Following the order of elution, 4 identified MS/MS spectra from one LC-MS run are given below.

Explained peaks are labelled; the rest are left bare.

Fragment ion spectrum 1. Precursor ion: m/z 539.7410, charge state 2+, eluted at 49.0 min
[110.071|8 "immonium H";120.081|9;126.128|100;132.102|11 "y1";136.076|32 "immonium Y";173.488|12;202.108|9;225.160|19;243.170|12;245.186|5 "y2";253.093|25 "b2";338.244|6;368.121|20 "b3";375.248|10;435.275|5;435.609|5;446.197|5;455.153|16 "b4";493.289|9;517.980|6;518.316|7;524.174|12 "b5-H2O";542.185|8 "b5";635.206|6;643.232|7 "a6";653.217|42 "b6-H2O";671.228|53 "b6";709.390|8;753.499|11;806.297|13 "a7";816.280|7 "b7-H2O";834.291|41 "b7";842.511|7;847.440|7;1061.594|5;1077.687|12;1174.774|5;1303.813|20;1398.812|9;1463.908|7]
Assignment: DHDSSEYLL [0.99]

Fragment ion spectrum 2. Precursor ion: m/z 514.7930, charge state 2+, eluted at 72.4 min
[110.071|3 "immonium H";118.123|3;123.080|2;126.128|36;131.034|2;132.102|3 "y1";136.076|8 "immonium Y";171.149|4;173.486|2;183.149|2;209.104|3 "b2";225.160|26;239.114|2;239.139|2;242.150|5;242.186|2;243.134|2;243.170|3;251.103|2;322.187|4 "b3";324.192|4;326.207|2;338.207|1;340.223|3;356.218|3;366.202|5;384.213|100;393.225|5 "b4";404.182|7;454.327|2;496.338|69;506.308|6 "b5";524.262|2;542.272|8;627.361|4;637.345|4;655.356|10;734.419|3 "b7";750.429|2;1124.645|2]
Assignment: AHLALIDYL [0.90]

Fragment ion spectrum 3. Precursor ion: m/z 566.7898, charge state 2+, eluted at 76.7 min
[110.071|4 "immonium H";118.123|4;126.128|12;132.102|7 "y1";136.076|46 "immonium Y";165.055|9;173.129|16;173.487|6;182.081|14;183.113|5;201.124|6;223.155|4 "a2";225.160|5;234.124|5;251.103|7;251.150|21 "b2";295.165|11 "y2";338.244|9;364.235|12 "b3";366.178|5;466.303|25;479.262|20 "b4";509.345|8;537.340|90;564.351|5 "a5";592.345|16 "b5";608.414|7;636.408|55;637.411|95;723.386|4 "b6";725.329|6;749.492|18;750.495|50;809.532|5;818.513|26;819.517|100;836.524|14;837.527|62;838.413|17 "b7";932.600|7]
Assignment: IHIDIMDYI [0.99]

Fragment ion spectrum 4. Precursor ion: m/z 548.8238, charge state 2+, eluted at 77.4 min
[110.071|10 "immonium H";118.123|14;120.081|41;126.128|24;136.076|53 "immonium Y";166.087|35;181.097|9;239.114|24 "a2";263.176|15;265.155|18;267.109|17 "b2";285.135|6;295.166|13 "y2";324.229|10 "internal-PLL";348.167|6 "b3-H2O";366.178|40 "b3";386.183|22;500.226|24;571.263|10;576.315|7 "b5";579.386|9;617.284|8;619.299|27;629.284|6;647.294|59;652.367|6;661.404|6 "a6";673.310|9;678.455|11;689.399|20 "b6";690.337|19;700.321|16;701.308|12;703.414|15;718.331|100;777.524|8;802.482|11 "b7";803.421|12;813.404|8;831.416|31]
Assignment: EHVPLLLYI [0.95]

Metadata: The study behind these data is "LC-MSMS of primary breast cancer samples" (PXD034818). Species of origin: Homo sapiens. MHC I-associated peptides were eluted from fresh frozen tumours, labelled with TMTzero and desalted on C18. They were analysed by nanoLC (C18, 90 min gradient) on an Orbitrap Fusion with HCD MS/MS. Sample conditions: material: primary breast tumour tissue; clinical group: breast cancer; treatment: none (no chemotherapy before resection); extract: MHC class I-associated peptides. There was no protease digestion in this experiment. Spectrometer: Orbitrap Fusion.